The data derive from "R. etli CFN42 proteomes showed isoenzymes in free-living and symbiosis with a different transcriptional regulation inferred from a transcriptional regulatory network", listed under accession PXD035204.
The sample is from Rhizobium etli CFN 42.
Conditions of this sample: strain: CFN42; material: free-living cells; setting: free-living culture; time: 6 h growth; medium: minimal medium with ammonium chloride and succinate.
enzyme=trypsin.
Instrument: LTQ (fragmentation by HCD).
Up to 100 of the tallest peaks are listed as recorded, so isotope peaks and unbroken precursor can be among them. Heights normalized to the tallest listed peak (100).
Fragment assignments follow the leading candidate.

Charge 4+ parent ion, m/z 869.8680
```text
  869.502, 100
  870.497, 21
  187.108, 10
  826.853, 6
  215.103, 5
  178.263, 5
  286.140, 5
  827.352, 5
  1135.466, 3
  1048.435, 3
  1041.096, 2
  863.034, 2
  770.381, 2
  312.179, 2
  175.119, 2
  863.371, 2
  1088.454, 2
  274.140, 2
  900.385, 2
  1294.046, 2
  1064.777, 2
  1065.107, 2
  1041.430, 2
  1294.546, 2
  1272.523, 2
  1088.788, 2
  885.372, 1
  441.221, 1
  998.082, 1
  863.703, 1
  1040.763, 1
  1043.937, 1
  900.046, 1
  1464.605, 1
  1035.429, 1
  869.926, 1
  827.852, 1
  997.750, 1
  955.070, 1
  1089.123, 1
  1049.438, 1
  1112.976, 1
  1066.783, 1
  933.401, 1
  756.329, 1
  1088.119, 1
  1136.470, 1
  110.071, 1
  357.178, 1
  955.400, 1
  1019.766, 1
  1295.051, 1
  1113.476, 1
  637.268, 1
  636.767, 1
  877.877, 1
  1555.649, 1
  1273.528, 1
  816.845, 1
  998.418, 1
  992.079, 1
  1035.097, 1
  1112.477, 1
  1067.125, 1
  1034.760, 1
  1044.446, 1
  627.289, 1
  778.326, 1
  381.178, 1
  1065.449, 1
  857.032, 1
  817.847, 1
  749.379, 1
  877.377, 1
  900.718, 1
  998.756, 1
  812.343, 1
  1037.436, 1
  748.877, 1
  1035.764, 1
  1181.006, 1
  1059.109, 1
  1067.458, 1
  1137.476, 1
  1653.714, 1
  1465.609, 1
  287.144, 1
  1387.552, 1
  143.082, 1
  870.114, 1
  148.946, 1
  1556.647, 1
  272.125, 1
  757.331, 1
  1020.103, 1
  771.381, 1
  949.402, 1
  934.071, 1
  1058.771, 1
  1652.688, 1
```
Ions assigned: 175.12 is y1 | 312.18 is y2 | 441.22 is y3 | 627.29 is y5 | 756.33 is y6 | 885.37 is y7 | 1048.44 is y8 | 1135.47 is y9 | 1272.52 is y10 | 636.77 is y10^2 | 1387.55 is y11 | 1555.65 is y13 | 778.33 is y13^2 | 1652.69 is y14 | 826.85 is y14^2 | 877.38 is y15^2 | 1043.94 is y18^2 | 1112.48 is y19^2 | 1181.01 is y20^2 | 1294.05 is y22^2 | 863.03 is y22^3 | 997.75 is y25^3 | 1040.76 is y26^3 | 1088.12 is y28^3 | 215.10 is b2 | 286.14 is b3 | 357.18 is b4 | 187.11 is a2 | 143.08 is int(AA) | 272.13 is int(AAE) | 381.18 is int(PPAD) | 110.07 is H immonium | 287.14 is b3 iso1 | 637.27 is y10^2 iso1 | 757.33 is y6 iso1 | 827.35 is y14^2 iso1 | 827.85 is y14^2 iso2 | 863.37 is y22^3 iso1 | 863.70 is y22^3 iso2 | 877.88 is y15^2 iso1 | 998.08 is y25^3 iso1 | 998.42 is y25^3 iso2 | 998.76 is y25^3 iso3 | 1041.10 is y26^3 iso1 | 1041.43 is y26^3 iso2 | 1044.45 is y18^2 iso1 | 1049.44 is y8 iso1 | 1088.45 is y28^3 iso1 | 1088.79 is y28^3 iso2 | 1089.12 is y28^3 iso3 | 1112.98 is y19^2 iso1 | 1113.48 is y19^2 iso2 | 1136.47 is y9 iso1 | 1137.48 is y9 iso2 | 1273.53 is y10 iso1 | 1294.55 is y22^2 iso1 | 1295.05 is y22^2 iso2 | 1556.65 is y13 iso1
ID: DVAAEEM[+15.9949]QPEHHGFETPPADHSYEEADEHR
ID confidence: 99%
Calculated monoisotopic mass: 3475.4284 Da | Precursor error: +4.2 ppm | Share of listed intensity explained: 37% | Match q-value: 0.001 | From protein: Hypothetical conserved protein (RHE_CH03343, Q2K4Y0) | Location: 190-219 | Species: Rhizobium etli | Precursor neutral mass: 3475.443 Da | Residues the ladder does not order: D1-V2, E6-Q8, P9-E10, G13-E15, P18-A19, A26-D27